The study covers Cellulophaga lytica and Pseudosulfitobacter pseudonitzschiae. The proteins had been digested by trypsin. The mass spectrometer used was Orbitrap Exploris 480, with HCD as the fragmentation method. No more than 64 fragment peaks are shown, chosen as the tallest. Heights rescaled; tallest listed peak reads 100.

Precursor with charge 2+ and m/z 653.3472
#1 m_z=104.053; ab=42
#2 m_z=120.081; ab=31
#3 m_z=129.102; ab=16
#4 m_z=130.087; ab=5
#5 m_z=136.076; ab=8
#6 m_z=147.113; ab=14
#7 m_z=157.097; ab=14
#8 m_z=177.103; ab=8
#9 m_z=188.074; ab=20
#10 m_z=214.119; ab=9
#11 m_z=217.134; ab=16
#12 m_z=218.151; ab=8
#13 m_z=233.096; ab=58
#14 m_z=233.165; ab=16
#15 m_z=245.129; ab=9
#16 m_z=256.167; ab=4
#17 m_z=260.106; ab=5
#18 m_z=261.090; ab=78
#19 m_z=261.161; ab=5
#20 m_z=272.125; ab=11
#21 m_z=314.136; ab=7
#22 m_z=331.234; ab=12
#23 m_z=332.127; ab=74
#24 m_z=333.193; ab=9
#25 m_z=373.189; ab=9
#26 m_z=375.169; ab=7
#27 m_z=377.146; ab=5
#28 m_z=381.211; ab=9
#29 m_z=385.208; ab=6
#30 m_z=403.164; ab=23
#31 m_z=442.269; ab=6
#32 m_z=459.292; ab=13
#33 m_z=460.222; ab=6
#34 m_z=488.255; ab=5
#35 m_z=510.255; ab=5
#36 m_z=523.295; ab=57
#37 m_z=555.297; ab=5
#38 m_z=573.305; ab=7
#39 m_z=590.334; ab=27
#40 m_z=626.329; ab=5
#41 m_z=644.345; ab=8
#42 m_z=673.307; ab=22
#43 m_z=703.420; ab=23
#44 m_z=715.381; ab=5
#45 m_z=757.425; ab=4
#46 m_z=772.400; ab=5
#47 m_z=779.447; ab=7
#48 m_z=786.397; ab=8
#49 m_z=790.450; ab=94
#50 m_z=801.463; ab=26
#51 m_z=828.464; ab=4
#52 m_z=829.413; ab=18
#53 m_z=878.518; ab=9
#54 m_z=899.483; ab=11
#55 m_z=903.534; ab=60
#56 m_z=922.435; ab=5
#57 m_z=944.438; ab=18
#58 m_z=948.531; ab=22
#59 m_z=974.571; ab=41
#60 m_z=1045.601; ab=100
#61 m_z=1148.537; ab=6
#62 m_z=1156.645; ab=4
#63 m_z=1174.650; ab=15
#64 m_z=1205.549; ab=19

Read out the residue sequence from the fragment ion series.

Precursor at m/z 653.3472 and 2+, hence neutral mass 1304.680 Da.

For the y series, read from the C-terminus and start from water plus a proton (19.018):
y1 147.113: +128.095 = K
y2 218.151: +71.038 = A
y3 331.234: +113.083 = L/I
y4 459.292: +128.058 = Q
y5 590.334: +131.042 = M
y6 703.420: +113.086 = L/I
y7 790.450: +87.030 = S
y8 903.534: +113.084 = L/I
y9 974.571: +71.037 = A
y10 1045.601: +71.030 = A
y11 1174.650: +129.049 = E
Last y -> MH+ (whole peptide): 131.04 = M

b ions in order from the N-terminus, measured from a proton (1.007):
b2 261.090: +260.083 = a gap that may be E + M (this step gives no order)
b3 332.127: +71.037 = A
b4 403.164: +71.037 = A

The matched sequence, MEAALSLMQLAK, has a theoretical mass of 1304.683 Da. The masses do not tell L from I, so that choice is not read from the ladders.

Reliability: 0.90
Ion assignments:
- 1045.601: y10
- 790.450: y7
- 261.090: b2
- 332.127: b3
- 903.534: y8
- 233.096: a2
- 104.053: immonium M
- 974.571: y9
- 590.334: y5
- 403.164: b4
- 703.420: y6
- 129.102: y1-18
- 1174.650: y11
- 147.113: y1
- 459.292: y4
- 331.234: y3
- 272.125: internal EAA
- 373.189: internal LMQ
- 218.151: y2
- 644.345: precursor-18(2+)
- 573.305: y5-17
- 375.169: a4
- 460.222: internal SLMQ
- 442.269: y4-17
- 385.208: internal EAAL
- 260.106: internal MQ
- 130.087: y1-17
- 256.167: internal AAL
- 1156.645: y11-18